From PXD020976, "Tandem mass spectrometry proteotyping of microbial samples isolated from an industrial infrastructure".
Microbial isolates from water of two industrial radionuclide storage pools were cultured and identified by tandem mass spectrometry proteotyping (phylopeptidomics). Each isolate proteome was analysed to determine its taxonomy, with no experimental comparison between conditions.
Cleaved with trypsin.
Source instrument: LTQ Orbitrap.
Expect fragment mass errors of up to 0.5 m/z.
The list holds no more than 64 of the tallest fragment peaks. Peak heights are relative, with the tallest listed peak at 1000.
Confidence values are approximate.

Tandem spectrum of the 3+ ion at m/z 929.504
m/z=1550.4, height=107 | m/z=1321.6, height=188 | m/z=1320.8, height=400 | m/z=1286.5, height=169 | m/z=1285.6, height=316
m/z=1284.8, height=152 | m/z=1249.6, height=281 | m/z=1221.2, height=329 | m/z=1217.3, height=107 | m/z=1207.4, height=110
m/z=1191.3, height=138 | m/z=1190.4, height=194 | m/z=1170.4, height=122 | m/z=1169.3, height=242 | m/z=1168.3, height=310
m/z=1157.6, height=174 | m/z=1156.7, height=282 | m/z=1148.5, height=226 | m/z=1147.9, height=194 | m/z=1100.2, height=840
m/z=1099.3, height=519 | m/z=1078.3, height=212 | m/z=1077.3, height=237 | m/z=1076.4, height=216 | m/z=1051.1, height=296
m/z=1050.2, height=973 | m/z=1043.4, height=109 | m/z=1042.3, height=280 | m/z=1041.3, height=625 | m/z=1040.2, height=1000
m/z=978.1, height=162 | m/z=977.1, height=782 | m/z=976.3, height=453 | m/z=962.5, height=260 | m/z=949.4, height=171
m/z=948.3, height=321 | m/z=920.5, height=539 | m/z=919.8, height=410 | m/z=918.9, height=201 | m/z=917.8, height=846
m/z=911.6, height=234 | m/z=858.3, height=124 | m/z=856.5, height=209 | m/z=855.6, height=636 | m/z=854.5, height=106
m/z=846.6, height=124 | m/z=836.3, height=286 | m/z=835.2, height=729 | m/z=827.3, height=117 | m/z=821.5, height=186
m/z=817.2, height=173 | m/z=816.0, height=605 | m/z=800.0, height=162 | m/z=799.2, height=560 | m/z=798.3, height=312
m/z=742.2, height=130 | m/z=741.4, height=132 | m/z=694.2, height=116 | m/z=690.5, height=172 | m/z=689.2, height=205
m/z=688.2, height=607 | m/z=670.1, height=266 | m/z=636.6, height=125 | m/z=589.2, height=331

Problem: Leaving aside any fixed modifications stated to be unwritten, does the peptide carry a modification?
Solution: No modification to report.

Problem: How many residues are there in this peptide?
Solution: 28 amino acid residues.

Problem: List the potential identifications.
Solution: ILKGEKPGAIASAGSTDLELFVNEGAAK
Reliability: 99%

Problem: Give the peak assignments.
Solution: 1050.2 is b21++ | 835.2 is y8 | 855.6 is b18++ | 688.2 is y7 | 799.2 is b17++ | 1099.3 is b22++ | 976.3 is b20++ | 919.8 is b19++ | 1320.8 is b27++ | 589.2 is y6 | 1221.2 is b24++ | 948.3 is y9 | 1285.6 is b26++ | 836.3 is y8 13C | 1156.7 is b23++ | 1249.6 is b25++ | 1077.3 is y10 | 1148.5 is b12-NH3 | 689.2 is y7 13C | 1190.4 is y11 | 949.4 is y9 13C | 1191.3 is y11 13C | 741.4 is b16++

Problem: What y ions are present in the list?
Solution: y6, y7, y8, y9, y10 and y11.

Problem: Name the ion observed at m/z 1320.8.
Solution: m/z 1320.8 is assigned as b27++, that is, the first 27 residues (ILKGEKPGAIASAGSTDLELFVNEGAA), charge 2+.

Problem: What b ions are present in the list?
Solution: b16, b17, b18, b19, b20, b21, b22, b23, b24, b25, b26 and b27.